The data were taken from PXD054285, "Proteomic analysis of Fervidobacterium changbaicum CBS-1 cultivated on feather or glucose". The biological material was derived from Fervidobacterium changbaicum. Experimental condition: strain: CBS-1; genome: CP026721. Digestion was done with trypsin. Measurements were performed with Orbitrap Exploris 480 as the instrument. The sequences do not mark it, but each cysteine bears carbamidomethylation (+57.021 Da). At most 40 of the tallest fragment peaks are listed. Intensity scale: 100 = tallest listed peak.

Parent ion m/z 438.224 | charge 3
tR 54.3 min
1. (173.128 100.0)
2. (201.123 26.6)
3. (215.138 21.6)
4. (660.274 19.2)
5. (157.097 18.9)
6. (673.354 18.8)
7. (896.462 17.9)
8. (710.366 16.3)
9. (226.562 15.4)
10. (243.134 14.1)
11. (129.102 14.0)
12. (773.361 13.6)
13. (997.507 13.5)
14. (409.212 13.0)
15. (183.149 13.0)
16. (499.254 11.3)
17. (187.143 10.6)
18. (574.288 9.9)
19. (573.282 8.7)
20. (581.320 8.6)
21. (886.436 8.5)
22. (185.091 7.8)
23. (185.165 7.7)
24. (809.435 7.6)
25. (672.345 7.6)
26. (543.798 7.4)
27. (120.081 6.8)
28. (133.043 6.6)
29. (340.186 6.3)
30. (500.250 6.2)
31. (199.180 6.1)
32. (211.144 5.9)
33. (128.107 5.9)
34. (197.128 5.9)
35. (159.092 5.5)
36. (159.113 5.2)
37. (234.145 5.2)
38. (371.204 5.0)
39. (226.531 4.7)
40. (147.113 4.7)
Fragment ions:
y1 +K 147.11
y2 +S 234.15
y3 +H 371.20
y4 +E 500.25
y5 +C 660.27
y6 +L 773.36
y7 +L 886.44
b2 +SP 185.09
y1-H2O 129.10
b4-H2O 409.21
a2 157.10
imm C(cam) 133.04
Likeliest peptide: SPLELLCEHSK
Certainty: 0.99
PTMs: only the fixed ones; Chemical formula: C56H93N15O19S; Calculated monoisotopic mass: 1311.6493 Da; Intensity explained: 24%; Cleavages seen: 8 of 10; From protein: DUF47 domain-containing protein (CBS1_01935, A0ABX5QQA6); Position in protein: 13-23; Measured neutral mass: 1311.650 Da
Apparently also in the isolation window: TVITSVEMFRK, charge 3, m/z 437.58; its peaks: b2 201.12, y4 581.32, y5 710.37, y6 809.44, y7 896.46, y8 997.51